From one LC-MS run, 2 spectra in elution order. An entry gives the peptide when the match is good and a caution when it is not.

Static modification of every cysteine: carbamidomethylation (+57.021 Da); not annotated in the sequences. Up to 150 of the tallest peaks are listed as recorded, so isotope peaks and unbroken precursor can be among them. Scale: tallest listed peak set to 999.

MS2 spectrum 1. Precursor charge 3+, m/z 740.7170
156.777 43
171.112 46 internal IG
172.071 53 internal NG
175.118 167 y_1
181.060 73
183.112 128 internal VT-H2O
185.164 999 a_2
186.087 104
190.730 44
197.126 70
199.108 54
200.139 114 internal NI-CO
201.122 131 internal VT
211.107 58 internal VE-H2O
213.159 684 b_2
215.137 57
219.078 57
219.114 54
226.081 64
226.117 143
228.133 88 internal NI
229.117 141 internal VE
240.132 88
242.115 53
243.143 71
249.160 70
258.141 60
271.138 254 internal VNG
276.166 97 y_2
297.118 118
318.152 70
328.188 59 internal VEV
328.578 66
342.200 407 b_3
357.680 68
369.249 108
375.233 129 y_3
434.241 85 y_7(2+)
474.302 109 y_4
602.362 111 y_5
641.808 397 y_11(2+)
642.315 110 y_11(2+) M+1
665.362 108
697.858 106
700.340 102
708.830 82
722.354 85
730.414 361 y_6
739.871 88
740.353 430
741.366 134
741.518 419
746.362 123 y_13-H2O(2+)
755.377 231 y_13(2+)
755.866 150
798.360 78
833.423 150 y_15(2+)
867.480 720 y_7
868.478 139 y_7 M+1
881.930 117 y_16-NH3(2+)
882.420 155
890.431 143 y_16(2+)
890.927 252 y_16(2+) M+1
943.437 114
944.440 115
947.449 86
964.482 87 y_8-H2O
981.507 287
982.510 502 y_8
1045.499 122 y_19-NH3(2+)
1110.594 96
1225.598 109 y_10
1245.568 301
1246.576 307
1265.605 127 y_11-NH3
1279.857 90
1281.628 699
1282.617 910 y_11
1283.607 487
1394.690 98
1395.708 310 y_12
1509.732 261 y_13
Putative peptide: IVEVNGVNIGNEN[+0.9840]HQQVVTR (confidence 45%); or IVEVNGVNIGN[+0.9840]ENHQQVVTR (confidence 45%); or IVEVNGVN[+0.9840]IGNENHQQVVTR (confidence 5%)
The peaks do not settle the modification site.
Measured neutral mass: 2219.129 Da

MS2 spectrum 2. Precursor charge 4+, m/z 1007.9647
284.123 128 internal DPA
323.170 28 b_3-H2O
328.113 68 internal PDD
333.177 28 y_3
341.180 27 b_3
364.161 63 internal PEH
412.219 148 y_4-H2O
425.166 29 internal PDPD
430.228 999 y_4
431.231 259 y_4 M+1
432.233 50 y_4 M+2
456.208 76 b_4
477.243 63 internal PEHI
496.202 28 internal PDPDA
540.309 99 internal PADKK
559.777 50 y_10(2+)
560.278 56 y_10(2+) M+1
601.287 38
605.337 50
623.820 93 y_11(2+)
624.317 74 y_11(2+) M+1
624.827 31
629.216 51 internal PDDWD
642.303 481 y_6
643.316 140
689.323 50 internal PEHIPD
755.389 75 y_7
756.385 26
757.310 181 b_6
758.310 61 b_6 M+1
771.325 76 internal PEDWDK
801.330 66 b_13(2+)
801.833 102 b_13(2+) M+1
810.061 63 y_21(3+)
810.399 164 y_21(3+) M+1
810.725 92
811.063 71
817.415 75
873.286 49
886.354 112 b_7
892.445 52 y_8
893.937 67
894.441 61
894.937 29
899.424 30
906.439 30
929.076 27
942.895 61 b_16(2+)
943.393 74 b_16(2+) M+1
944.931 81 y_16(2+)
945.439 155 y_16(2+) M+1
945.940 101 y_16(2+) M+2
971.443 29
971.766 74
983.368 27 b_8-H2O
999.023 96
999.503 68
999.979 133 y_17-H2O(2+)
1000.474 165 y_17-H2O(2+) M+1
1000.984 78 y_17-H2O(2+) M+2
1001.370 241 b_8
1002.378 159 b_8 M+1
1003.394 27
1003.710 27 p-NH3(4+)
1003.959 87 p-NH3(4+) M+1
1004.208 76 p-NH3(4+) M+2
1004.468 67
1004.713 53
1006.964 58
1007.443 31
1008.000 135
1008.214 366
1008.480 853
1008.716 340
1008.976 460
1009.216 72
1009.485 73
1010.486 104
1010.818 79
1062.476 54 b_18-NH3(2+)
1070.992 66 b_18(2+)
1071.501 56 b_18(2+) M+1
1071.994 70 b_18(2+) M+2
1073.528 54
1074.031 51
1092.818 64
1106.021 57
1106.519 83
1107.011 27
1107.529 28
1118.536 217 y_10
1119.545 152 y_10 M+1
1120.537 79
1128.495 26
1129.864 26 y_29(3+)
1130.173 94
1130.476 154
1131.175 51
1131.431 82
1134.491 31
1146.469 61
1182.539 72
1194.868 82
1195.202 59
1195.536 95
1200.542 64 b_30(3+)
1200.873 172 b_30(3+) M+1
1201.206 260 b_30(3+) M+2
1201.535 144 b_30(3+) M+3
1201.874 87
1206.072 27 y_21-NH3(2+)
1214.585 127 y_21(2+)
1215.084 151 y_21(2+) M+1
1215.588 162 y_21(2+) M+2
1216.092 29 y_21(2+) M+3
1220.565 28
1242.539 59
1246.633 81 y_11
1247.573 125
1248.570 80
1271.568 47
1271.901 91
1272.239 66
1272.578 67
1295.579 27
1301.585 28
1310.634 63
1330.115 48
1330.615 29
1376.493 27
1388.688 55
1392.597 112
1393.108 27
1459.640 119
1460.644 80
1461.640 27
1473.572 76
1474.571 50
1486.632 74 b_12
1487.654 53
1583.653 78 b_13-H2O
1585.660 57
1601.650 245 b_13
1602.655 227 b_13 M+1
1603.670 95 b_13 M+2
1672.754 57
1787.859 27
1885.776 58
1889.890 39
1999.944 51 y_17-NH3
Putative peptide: KPDDWDEN[+0.9840]EKIDDPADKKPEDWDKPEHIPDPDAK (confidence 90%)
Share of listed intensity explained: 54%; Bonds covered: 17 of 33; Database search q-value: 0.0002; Measured neutral mass: 4027.830 Da

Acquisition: The sample is from Mytilus edulis. The proteins were cleaved with trypsin. Instrument = Q Exactive.